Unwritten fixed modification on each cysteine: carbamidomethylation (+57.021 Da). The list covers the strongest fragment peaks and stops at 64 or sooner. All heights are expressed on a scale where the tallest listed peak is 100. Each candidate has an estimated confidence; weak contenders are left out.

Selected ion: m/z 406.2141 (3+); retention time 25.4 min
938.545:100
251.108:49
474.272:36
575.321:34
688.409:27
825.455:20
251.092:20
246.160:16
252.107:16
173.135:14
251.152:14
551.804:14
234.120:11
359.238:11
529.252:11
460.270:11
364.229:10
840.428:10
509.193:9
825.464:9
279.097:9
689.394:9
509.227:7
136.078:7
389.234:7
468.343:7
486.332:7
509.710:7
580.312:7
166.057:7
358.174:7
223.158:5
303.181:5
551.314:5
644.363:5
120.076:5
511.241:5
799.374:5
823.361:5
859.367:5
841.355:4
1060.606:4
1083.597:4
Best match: DYIHITDLAR (prob. 0.99)
Modified residues: none; Theoretical neutral mass: 1215.6248 Da; Precursor mass error: -3.5 ppm; Intensity explained: 61%; Residues the ladder does not order: A9-R10
Peak identities: 938.545 y8 | 251.108 a2 | 474.272 y4 | 575.321 y5 | 688.409 y6 | 825.455 y7 | 246.160 y2 | 251.152 IH internal | 359.238 y3 | 529.252 b4 | 279.097 b2 | 136.078 imm(Y) | 223.158 IH-28 internal | 551.314 y9(2+) | 511.241 b4-18 | 1083.597 y9-18

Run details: The material is from Opisthorchis viverrini. 15k EVs trypsin-shaved for surface peptides; sonicated to release cargo; pellet solubilised in Triton X-100/SDS for membrane proteins; SDS-PAGE in-gel digestion; Zip-Tip desalting; nanoLC C18 3-40% acetonitrile gradient; TripleTOF 6600 positive-mode IDA. The digesting enzyme was trypsin. Spectra were acquired on TripleTOF 6600.